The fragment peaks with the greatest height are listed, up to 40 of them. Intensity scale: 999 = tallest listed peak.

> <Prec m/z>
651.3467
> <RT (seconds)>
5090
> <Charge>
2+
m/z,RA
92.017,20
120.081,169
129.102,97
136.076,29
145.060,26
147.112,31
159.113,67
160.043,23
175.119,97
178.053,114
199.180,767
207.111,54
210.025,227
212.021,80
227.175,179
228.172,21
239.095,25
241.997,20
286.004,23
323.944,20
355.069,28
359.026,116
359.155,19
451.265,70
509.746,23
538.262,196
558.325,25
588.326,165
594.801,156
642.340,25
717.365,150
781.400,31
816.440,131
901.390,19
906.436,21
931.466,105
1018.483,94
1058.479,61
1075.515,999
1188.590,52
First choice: LIGSDVEHYIR (99%)
Explained intensity: 73%; Backbone bonds with an ion: 9 of 10; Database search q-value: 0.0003; Stretches of unproven order: Y9-I10
Labelled peaks: 136.076 Imm-Y | 145.060 int. GS | 175.119 y1+ | 199.180 a2+ | 227.175 b2+ | 359.155 int. GSDV | 451.265 y3+ | 509.746 y8++ | 538.262 y9++ | 588.326 y4+ | 594.801 y10++ | 642.340 prec-H2O++ | 717.365 y5+ | 816.440 y6+ | 931.466 y7+ | 1018.483 y8+ | 1058.479 y9-NH3+ | 1075.515 y9+ | 1188.590 y10+

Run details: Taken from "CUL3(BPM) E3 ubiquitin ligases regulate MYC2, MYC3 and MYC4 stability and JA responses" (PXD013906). Sample from Arabidopsis thaliana. Sample details: material: seedlings; genotype: 35S:GFP-BPM6 overexpression; extract: co-immunoprecipitation. The enzyme used for digestion was trypsin. Spectra were acquired on Q Exactive.